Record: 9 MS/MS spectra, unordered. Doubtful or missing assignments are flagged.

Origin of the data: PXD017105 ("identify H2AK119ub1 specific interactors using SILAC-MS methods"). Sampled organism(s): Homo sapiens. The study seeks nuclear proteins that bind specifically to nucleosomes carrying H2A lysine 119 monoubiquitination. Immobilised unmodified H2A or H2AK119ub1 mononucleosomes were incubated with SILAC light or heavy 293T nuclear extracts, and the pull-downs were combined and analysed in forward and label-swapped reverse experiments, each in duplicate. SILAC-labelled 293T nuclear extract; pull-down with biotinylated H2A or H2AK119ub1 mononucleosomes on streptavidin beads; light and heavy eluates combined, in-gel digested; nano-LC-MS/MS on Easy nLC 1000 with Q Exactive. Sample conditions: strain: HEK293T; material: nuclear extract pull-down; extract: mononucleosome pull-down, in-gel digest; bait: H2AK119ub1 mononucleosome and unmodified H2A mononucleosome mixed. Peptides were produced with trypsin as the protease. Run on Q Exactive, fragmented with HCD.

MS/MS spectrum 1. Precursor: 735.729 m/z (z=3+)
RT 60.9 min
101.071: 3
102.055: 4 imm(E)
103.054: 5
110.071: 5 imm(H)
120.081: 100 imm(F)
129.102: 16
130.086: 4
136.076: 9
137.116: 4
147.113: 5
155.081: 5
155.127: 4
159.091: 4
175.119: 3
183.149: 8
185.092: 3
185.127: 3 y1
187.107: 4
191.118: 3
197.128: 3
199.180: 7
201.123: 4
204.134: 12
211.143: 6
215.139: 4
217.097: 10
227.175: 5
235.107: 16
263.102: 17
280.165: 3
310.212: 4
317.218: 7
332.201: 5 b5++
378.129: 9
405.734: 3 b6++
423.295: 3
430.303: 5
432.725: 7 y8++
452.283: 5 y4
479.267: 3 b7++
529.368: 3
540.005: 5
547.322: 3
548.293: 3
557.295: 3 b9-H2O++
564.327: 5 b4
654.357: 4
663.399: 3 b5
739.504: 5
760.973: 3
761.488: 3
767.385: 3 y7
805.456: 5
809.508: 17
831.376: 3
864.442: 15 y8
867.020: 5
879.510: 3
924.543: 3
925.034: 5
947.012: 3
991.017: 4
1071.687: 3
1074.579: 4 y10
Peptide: R[Label:13C(6)15N(4)]FLHVFFSSPLPGEEPIGR[Label:13C(6)15N(4)]
Chance of being right: 0.99
Lower-ranked matches: -
Molecular formula: C91[13C]12H153N19[15N]8O26
Order not fixed by the main ion series: R1-H4, P10-L11, G13-E15, P16-G18

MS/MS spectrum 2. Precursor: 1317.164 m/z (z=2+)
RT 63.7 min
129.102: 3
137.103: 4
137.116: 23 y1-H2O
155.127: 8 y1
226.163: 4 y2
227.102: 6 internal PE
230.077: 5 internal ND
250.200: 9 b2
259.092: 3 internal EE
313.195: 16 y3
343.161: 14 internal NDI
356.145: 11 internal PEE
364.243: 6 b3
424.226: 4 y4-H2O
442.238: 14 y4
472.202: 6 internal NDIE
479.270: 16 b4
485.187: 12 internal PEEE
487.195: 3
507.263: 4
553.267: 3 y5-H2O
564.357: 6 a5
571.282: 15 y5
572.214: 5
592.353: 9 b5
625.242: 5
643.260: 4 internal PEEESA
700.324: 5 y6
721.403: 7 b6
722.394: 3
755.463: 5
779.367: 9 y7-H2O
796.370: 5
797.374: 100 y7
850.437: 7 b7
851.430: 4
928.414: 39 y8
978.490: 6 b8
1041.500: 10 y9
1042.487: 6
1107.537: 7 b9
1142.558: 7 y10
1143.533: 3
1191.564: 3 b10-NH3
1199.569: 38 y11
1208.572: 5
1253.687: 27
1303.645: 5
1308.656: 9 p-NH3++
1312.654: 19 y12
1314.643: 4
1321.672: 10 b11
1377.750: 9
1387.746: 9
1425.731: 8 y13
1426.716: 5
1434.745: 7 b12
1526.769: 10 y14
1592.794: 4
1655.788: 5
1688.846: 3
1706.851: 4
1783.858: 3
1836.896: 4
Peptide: LK[Label:13C(6)15N(2)]NDIEEQETLLGTIMPEEESAK[Label:13C(6)15N(2)]
Chance of being right: 0.99
Lower-ranked matches: -
Molecular formula: C99[13C]12H185N23[15N]4O43S
Order not fixed by the main ion series: L1-K2

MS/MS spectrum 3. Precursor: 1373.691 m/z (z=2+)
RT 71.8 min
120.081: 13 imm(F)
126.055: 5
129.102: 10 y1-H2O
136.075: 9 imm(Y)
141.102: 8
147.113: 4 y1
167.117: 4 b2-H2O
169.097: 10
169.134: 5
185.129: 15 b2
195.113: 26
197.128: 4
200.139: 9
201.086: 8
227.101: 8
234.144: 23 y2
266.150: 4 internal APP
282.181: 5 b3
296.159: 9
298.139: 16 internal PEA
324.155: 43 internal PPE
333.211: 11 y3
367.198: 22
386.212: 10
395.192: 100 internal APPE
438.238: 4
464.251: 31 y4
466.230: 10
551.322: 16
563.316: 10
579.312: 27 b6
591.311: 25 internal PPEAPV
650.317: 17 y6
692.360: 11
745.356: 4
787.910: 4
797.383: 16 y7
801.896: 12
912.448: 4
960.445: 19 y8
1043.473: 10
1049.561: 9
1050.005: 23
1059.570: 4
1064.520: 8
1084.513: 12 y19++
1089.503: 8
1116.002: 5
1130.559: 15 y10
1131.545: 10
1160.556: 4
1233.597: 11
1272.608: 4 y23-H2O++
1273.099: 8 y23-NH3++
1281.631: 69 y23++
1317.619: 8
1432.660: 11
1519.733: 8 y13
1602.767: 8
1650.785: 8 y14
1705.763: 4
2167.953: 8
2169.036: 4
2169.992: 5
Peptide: IAPPEAPVTGYMFGK[Carbamidomethyl]GIYFADMVSK
Chance of being right: 0.65
Lower-ranked matches: IAPPEAPVTGYM[Carbamidomethyl]FGKGIYFADMVSK [0.05]; other [0.30]

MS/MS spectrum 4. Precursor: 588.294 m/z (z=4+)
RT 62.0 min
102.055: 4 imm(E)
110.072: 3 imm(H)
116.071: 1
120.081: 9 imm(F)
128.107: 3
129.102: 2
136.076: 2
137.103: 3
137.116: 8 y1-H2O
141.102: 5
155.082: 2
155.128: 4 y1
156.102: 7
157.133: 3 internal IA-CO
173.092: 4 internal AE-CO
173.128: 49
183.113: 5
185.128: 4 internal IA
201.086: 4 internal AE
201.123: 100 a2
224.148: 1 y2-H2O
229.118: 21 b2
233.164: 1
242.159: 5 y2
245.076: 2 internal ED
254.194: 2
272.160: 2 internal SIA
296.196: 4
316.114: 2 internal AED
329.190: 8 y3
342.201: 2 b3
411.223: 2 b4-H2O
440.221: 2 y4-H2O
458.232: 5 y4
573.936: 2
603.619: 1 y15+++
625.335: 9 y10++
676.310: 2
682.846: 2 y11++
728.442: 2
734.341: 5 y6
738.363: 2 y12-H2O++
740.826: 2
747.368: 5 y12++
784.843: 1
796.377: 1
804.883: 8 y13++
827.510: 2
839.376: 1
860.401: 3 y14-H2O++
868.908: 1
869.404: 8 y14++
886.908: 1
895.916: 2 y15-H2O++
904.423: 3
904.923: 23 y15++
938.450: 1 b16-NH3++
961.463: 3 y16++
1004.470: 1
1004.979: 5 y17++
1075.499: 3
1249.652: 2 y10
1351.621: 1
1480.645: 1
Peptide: DIISIAEDEDLR[Label:13C(6)15N(4)]VHFEESSK[Label:13C(6)15N(2)]
Chance of being right: 0.99
Lower-ranked matches: -
Molecular formula: C88[13C]12H158N20[15N]6O38
Order not fixed by the main ion series: D1-I2, L11-H14, F15-E16

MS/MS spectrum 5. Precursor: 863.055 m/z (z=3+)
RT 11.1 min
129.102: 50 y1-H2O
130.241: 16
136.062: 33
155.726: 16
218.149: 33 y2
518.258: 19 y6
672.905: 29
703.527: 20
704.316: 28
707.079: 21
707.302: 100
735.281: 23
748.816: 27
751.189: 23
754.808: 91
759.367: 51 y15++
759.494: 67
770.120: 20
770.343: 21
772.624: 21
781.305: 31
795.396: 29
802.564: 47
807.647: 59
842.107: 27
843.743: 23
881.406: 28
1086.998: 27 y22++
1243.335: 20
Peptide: EGNNPAEN[Deamidated]GDAKTDQAQKAEGAGDAK
Chance of being right: 0.30
Lower-ranked matches: EGNNPAENGDAKTDQAQ[Deamidated]KAEGAGDAK [0.15]; EGNNPAENGDAKTDQ[Deamidated]AQKAEGAGDAK [0.10]; other [0.45]

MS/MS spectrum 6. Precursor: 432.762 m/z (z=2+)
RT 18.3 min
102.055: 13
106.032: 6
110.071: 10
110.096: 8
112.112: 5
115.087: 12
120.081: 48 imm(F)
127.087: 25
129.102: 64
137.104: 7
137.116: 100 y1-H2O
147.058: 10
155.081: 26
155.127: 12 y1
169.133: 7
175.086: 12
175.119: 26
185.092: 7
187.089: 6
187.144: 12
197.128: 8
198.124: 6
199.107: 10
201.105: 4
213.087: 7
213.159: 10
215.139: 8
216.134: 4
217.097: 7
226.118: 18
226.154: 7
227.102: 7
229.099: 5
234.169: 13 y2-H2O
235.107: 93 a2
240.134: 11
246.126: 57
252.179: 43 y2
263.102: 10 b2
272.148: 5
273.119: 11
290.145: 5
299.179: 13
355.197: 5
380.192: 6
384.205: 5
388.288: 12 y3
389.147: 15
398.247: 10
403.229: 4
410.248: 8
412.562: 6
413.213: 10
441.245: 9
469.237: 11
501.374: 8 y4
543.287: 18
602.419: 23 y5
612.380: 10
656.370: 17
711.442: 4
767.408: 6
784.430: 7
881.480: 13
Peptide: DFTLK[Label:13C(6)15N(2)]PK[Label:13C(6)15N(2)]
Chance of being right: 0.85
Lower-ranked matches: other [0.15]
Molecular formula: C28[13C]12H65N5[15N]4O11
Order not fixed by the main ion series: D1-F2

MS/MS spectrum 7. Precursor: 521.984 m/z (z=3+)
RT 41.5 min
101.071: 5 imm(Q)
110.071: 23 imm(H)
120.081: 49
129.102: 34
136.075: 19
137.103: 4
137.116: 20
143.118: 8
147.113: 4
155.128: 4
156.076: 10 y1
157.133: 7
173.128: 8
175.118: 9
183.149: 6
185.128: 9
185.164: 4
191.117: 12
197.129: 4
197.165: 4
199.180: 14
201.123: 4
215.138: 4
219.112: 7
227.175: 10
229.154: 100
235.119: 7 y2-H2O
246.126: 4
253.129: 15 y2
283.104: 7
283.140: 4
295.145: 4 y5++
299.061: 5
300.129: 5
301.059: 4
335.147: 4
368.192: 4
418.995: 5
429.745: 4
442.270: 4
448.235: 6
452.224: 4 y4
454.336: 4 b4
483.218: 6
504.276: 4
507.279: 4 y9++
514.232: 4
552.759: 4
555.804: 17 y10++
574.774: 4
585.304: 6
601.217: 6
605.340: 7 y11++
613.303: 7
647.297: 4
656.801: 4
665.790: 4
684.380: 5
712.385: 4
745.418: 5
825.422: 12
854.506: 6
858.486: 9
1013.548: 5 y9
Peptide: KLLVPPTLLHAQPH
Chance of being right: 0.95
Lower-ranked matches: -
Molecular formula: C74H122N20O17
Order not fixed by the main ion series: K1-L3, P6-L9, A11-Q12

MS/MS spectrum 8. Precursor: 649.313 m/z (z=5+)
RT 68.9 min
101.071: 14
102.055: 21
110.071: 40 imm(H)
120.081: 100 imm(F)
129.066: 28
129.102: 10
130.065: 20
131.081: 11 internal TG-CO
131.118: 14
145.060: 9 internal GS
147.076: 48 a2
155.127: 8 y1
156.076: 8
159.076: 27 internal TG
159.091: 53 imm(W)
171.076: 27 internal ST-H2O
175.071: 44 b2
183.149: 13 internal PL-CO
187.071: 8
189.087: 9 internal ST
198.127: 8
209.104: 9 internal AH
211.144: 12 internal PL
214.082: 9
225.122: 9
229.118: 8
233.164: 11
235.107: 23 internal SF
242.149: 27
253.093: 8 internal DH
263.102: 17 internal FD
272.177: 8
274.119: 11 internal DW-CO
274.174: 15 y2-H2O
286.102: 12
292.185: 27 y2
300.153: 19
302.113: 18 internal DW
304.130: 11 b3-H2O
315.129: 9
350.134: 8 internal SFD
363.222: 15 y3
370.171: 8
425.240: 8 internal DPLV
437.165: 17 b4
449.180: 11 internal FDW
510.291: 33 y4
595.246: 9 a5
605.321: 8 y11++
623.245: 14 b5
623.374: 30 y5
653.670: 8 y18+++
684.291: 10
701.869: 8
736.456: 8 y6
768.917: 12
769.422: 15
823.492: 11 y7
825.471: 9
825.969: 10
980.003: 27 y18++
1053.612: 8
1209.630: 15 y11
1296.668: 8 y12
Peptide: SSFDWLTGSSTDPLVDHTSPSSDSLLFAHK[Label:13C(6)15N(2)]
Chance of being right: 0.90
Lower-ranked matches: -
Molecular formula: C137[13C]6H212N34[15N]2O50
Order not fixed by the main ion series: F3-D4, L6-D12, P13-T18, P20-D23

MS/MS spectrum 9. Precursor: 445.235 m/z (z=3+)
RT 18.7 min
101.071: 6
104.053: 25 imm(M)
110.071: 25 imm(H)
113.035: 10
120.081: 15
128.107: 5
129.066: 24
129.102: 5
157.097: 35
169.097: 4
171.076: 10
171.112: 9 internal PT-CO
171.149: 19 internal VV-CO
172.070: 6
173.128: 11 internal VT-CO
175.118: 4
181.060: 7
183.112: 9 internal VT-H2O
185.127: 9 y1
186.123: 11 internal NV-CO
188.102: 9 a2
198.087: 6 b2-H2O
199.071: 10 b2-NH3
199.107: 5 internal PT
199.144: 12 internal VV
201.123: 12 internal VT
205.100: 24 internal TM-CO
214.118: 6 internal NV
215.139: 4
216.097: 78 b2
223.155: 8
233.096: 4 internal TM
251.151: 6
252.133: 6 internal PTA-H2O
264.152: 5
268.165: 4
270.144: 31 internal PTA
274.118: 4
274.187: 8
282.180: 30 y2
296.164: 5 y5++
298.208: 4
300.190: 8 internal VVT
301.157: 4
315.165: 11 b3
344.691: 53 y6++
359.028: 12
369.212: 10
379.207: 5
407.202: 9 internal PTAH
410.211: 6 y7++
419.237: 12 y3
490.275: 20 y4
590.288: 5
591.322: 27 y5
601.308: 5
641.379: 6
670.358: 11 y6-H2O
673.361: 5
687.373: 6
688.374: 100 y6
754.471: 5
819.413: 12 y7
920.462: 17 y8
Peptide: TNVVTMPTAHPR[Label:13C(6)15N(4)]
Chance of being right: 0.99
Lower-ranked matches: -
Molecular formula: C50[13C]6H94N14[15N]4O17S
Order not fixed by the main ion series: T1-N2